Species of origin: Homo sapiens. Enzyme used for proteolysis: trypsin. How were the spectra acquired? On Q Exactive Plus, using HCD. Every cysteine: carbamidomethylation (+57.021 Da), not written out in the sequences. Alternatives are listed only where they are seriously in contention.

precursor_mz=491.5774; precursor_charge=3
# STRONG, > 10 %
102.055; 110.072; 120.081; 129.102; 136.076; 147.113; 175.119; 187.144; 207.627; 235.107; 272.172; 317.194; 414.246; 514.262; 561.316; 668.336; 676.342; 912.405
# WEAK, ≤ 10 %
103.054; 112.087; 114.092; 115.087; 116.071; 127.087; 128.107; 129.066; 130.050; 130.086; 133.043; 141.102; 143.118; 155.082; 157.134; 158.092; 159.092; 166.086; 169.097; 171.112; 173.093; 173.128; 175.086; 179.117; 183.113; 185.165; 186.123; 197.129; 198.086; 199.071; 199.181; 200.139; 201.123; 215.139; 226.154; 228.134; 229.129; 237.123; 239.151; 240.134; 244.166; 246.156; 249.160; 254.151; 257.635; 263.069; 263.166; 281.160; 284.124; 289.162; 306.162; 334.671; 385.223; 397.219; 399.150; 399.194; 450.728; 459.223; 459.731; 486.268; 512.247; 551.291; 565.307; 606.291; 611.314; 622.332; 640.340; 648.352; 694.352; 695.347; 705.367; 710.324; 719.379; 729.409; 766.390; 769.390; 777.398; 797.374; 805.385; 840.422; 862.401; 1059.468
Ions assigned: [(175.12, "y1 +R"), (246.16, "y2 +A"), (317.19, "y3 +A"), (414.25, "y4 +P"), (207.63, "y4++"), (561.32, "y5 +F"), (281.16, "y5++"), (676.34, "y6 +D"), (805.39, "y7 +E"), (862.40, "y8 +G"), (385.22, "b3 +VRE"), (514.26, "b4 +E"), (257.64, "b4++"), (611.31, "b5 +P"), (306.16, "b5++"), (668.34, "b6 +G"), (334.67, "b6++"), (797.37, "b7 +E"), (399.19, "b7++"), (912.41, "b8 +D"), (1059.47, "b9 +F"), (158.09, "y1-NH3"), (229.13, "y2-NH3"), (397.22, "y4-NH3"), (239.15, "b2-NH3"), (120.08, "b2-NH3++"), (486.27, "a4"), (640.34, "a6"), (127.09, "internal-PG-CO"), (141.10, "internal-PA-CO"), (155.08, "internal-PG"), (169.10, "internal-PA"), (240.13, "internal-PAA"), (284.12, "internal-EPG"), (399.15, "internal-PGED"), (512.25, "internal-REEP"), (102.06, "imm. E"), (112.09, "imm. R-NH3")]
Peptide call: VREEPGEDFPAAR (prob. 99%)
Mods: none; Formula: C63H97N19O22; Calculated monoisotopic mass: 1471.7056 Da; Backbone bonds with an ion: 10 of 12; Protein match: Transferrin receptor protein 1 (TFRC, P02786); Location: 108-120; Species: Homo sapiens; Precursor neutral mass: 1471.710 Da; Specificity: one end was not made by the enzyme